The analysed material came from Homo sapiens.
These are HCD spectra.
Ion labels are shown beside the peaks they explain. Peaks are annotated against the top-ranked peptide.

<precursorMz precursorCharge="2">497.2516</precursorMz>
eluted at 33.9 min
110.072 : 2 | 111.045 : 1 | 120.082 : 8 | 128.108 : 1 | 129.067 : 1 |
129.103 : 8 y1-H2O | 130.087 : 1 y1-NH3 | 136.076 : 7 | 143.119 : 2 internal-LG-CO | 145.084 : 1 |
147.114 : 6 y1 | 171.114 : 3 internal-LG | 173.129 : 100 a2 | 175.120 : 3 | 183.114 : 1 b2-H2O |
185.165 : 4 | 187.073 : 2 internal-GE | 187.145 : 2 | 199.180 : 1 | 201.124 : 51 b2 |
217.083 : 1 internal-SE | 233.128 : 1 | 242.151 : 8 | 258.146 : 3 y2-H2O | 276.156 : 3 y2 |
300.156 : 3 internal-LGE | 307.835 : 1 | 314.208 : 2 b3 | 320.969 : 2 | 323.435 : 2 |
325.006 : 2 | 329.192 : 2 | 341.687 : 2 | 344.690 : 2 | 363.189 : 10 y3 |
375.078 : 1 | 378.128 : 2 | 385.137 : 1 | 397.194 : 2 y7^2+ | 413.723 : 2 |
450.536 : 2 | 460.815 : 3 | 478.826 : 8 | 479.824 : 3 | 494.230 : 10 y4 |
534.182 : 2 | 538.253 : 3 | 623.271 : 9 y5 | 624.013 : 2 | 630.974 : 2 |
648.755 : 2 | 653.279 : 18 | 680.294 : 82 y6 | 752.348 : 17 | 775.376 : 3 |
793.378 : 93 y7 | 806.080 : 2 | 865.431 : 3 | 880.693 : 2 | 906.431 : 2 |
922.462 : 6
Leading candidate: SLLGEMSEK
Confidence: 99%
PTMs: none
Calculated mass: 992.4848 Da
Backbone bonds with an ion: 7 of 8
Protein: Uncharacterized protein C3orf62 (C3orf62, Q6ZUJ4)